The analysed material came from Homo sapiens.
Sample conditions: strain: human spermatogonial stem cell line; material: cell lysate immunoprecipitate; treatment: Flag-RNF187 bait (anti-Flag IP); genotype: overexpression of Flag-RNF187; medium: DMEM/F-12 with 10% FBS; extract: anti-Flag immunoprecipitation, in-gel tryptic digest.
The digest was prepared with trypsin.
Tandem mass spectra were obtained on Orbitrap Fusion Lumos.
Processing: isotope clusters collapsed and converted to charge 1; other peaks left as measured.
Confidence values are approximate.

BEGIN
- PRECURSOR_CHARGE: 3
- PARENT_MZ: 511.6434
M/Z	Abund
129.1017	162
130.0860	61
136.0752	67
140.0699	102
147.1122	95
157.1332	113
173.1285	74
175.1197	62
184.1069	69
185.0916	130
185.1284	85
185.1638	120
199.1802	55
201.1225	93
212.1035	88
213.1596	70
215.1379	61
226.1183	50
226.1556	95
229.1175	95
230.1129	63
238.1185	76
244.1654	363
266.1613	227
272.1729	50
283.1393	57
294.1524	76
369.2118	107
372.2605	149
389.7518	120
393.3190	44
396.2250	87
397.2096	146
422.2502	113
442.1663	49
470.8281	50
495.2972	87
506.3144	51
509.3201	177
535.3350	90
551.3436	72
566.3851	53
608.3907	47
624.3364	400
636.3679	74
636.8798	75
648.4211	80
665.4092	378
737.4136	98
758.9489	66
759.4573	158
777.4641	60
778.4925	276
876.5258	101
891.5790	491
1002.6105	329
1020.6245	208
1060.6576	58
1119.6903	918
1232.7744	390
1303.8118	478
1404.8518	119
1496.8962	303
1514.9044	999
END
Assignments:
y1 +K	147.11
y2 +P	244.17
y3 +K	372.26
y4 +H	509.32
y5 +K(fo)	665.41
y6 +L	778.49
y6^2	389.75
y7 +L	891.58
y8 +E	1020.62
y9 +V	1119.69
y10 +L	1232.77
y11 +A	1303.81
y12 +T	1404.85
b2 +QT	230.11
y1-18	129.10
y1-17	130.09
y2-18	226.16
y8-18	1002.61
y9-18^2	551.34
b2-18	212.10
b3-18	283.14
b4-18	396.23
b4-17	397.21
b5-18	495.30
b6-18	624.34
b7-18	737.41
AL-28 internal	157.13
AL internal	185.13
LV-28 internal	185.16
VE-28 internal	201.12
LV internal	213.16
VE internal	229.12
HK internal	266.16
K(fo)HK internal	422.25
LK(fo)HK internal	535.34
Match: QTALVELLK(fo)HKPK
Reliability: probable
Formula: C70H121N19O19
Intensity explained: 68%
Cleavages seen: 12 of 12
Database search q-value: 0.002
Protein match: Albumin (ALB, P02769)
Order not fixed by the main ion series: none